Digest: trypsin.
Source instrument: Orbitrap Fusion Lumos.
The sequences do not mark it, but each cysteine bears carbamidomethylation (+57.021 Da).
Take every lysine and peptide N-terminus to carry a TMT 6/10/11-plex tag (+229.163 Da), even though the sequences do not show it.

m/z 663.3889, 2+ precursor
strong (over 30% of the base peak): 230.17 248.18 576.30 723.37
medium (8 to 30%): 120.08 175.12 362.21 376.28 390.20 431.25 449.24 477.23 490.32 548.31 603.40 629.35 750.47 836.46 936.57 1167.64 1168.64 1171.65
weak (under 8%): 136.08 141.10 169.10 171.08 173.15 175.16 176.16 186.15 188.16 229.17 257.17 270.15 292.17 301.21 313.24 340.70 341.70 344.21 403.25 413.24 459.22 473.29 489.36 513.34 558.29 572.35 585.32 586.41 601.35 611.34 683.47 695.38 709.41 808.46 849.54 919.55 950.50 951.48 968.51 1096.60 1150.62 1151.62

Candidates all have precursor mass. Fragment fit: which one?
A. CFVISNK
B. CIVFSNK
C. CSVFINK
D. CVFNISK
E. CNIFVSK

CSVFINK, labeled C.

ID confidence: 0.99
Identified fragments: 120.08 (immonium F) | 230.17 (whole tag) | 362.21 (a1) | 376.28 (y1) | 390.20 (b1) | 449.24 (a2) | 459.22 (b2-18) | 473.29 (y2-17) | 477.23 (b2) | 490.32 (y2) | 548.31 (a3) | 558.29 (b3-18) | 576.30 (b3) | 603.40 (y3) | 695.38 (a4) | 723.37 (b4) | 750.47 (y4) | 808.46 (a5) | 836.46 (b5) | 849.54 (y5) | 919.55 (y6-17) | 936.57 (y6) | 950.50 (b6)